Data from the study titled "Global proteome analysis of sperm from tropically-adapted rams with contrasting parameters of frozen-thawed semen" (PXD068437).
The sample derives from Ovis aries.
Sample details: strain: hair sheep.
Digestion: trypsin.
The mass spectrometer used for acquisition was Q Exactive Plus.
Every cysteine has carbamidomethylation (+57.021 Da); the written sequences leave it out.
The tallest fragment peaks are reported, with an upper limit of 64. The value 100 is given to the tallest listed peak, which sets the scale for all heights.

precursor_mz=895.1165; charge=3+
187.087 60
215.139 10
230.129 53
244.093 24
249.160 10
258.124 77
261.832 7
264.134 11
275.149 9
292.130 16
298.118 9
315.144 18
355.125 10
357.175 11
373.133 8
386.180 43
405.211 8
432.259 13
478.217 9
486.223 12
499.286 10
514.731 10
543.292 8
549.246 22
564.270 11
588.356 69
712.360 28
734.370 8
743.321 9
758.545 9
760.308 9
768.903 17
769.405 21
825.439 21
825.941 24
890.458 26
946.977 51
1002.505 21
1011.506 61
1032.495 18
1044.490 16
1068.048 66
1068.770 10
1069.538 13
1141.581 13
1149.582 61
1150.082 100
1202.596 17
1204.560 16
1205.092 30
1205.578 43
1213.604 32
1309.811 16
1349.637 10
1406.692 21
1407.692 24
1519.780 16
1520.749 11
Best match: AWQYLENEILGFGISVCDSLGRR (highly likely, 90%)
PTMs: only the fixed ones; Elemental formula: C119H183N33O36S; Explained intensity: 72%; Neutral mass: 2682.328 Da; Order not fixed by the main ion series: A1-W2, N7-E8, G11-D18, S19-R23
Matched peaks:
* 588.356 = y5
* 712.360 = y13++
* 768.903 = y14++
* 825.439 = y15++
* 946.977 = y17++
* 1011.506 = y18++
* 1068.048 = y19++
* 1149.582 = y20++
* 1213.604 = y21++
* 258.124 = b2
* 386.180 = b3
* 549.246 = b4
* 1032.495 = y9-NH3
* 1202.596 = y11-NH3
* 1406.692 = y13-NH3
* 1519.780 = y14-NH3
* 1002.505 = y18-H2O++
* 1205.092 = y21-NH3++
* 230.129 = a2
* 244.093 = EN internal
* 264.134 = QY-CO internal
* 292.130 = QY internal
* 315.144 = WQ internal
* 355.125 = ENE-H2O internal
* 357.175 = LEN internal
* 373.133 = ENE internal
* 405.211 = QYL internal
* 769.405 = y14++ iso1
* 825.941 = y15++ iso1
* 1150.082 = y20++ iso1
* 1407.692 = y13-NH3 iso1